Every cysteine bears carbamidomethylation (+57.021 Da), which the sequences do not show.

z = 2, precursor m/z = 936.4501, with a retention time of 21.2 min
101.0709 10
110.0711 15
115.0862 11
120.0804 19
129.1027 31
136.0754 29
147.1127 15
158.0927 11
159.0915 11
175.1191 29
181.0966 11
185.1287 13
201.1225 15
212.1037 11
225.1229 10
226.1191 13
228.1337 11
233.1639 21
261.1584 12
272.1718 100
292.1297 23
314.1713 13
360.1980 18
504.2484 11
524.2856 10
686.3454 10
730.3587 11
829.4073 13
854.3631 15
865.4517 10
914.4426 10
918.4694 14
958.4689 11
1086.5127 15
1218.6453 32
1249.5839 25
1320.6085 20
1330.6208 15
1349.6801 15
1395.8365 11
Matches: {"FIYQAYQEVSQQDPR": 0.99}
Modified residues: none
Share of listed intensity explained: 51%
Cleavages seen: 9 of 14
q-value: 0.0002
Protein: phosphoenolpyruvate--protein phosphotransferase (VC_0672, Q9KU52)
Observed mass: 1870.886 Da
Residues the ladder does not order: F1-I2, Y3-Q4, S10-D13
Interpreted peaks:
mz,ion
101.0709,immonium Q
120.0804,immonium F
136.0754,immonium Y
158.0927,y1-NH3
175.1191,y1
233.1639,a2
261.1584,b2
272.1718,y2
292.1297,internal YQ
730.3587,y6
829.4073,y7
914.4426,b7
958.4689,y8
1086.5127,y9
1249.5839,y10
1320.6085,y11

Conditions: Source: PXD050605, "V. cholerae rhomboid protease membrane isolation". Source species: Vibrio cholerae O1 biovar El Tor str. N16961. Experimental condition: strain: N16961; material: membrane fraction; fraction: gel band 10. Proteins were cut into peptides with trypsin. Spectra from Orbitrap Fusion Lumos.